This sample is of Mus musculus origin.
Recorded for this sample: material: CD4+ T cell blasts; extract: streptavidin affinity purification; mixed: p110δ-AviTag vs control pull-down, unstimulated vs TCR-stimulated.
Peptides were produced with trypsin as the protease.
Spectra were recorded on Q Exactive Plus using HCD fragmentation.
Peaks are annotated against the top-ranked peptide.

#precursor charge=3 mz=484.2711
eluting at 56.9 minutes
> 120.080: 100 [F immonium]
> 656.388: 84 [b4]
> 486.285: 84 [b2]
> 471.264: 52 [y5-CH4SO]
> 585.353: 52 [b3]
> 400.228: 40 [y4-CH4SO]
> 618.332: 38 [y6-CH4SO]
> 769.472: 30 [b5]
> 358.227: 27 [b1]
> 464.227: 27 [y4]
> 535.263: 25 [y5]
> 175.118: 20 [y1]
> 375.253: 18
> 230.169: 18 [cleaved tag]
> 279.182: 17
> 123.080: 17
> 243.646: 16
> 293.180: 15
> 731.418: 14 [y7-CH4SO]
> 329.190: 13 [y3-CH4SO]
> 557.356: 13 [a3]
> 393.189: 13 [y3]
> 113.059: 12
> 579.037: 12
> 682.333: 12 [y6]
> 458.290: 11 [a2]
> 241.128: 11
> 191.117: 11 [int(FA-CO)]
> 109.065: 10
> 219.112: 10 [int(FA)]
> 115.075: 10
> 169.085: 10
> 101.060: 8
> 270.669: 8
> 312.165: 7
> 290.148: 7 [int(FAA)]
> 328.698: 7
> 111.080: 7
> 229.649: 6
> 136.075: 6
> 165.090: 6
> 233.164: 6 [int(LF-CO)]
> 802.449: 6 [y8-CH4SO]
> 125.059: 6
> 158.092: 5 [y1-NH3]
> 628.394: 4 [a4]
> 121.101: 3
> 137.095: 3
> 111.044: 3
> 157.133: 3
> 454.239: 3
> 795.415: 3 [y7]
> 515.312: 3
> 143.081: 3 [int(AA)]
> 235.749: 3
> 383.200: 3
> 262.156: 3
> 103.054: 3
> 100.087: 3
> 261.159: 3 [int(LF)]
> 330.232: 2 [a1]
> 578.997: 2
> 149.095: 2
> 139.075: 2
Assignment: [TMT6plex]-QQVALFAAAM[Oxidation]R [99%]
Chemical formula: C61[13C]4H108N17[15N]O17S
Mass error: -3.5 ppm
Matched intensity: 75%
Backbone bonds with an ion: 9 of 10
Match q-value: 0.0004
Organism: Mus musculus
Measured neutral mass: 1449.791 Da